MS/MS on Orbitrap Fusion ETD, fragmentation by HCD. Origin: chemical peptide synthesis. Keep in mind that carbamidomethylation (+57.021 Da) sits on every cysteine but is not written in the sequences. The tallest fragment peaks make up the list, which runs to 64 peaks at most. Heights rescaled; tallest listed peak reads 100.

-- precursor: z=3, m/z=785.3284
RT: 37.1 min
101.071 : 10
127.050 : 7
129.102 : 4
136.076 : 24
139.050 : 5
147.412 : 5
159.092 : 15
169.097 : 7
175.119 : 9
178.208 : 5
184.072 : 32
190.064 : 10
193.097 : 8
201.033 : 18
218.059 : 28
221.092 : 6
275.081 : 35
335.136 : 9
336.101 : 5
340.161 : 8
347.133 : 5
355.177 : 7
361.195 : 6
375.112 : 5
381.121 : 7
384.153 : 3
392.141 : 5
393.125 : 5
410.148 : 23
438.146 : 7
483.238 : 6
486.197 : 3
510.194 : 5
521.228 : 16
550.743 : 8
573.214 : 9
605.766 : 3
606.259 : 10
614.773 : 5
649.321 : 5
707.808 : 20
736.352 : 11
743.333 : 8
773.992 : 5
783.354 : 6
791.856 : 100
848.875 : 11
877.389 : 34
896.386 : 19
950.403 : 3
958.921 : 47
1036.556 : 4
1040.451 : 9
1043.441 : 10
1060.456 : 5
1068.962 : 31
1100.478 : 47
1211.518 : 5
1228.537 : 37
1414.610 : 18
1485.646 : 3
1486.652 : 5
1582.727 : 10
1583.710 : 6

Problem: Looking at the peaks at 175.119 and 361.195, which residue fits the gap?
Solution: A difference of 186.076 is observed; it matches tryptophan (W), residue mass 186.079.

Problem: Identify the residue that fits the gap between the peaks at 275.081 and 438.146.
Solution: Measured gap 163.065 versus residue mass 163.063: a match to tyrosine (Y).

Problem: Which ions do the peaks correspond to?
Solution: y1 175.12, y2 361.20, y3 521.23, y4 649.32, y5 736.35, y6 896.39, y7 1043.44, y8 1100.48, y8++ 550.74, y9 1228.54, y9++ 614.77, y10 1414.61, y10++ 707.81, y11 1485.65, y11++ 743.33, y12++ 791.86, y13++ 848.88, y14++ 877.39, y15++ 958.92, y16++ 1040.45, y17++ 1068.96, b2 218.06, b3 275.08, b4 438.15, y9-NH3 1211.52, y9-H2O++ 605.77, y9-NH3++ 606.26, y15-NH3++ 950.40, y17-NH3++ 1060.46, a2 190.06, a4 410.15, internal-PA 169.10, internal-GY-CO 193.10, internal-GY 221.09, internal-YGN 335.14, internal-GNPA 340.16, internal-PAW 355.18, internal-CGY 381.12, internal-GYY 384.15, internal-PAWQ 483.24, Q immonium 101.07, Y immonium 136.08, W immonium 159.09, y11 13C 1486.65

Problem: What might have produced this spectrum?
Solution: GCGYYGNPAWQGFCSKCWR [99%]

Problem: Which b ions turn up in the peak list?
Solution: b2, b3 and b4.

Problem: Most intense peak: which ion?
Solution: The ion at m/z 791.856 is y12++, corresponding to the last 12 residues (PAWQGFCSKCWR), charge 2+.